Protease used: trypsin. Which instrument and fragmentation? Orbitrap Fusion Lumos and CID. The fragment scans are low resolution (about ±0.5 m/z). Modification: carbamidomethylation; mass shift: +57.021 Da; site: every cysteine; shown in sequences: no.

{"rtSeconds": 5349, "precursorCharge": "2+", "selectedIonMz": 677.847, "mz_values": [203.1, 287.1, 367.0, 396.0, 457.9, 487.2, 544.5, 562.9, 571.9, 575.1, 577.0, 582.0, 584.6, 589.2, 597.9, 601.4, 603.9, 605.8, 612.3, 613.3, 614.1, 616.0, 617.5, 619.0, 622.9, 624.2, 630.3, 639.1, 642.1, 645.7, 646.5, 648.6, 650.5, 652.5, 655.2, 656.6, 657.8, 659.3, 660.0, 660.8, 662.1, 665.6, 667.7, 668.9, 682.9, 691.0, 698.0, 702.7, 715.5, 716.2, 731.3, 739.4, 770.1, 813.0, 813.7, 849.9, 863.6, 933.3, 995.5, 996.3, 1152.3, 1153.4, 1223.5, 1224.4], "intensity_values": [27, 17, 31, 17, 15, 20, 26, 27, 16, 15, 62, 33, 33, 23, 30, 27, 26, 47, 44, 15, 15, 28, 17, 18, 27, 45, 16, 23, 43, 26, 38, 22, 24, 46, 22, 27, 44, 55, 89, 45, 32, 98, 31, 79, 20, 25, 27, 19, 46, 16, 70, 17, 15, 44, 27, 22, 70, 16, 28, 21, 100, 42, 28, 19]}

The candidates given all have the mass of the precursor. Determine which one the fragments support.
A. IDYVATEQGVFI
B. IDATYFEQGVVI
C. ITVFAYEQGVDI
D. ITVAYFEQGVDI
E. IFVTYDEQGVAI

Best fit: E

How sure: very strong
Fragment assignments: y2 (203.1), y5 (487.2), y6 (616.0), y7 (731.3), y9 (995.5), b5 (624.2), b6 (739.4), b10 (1152.3), b11 (1223.5), prec-H2O^2+ (668.9), b10 13C (1153.4), b11 13C (1224.4)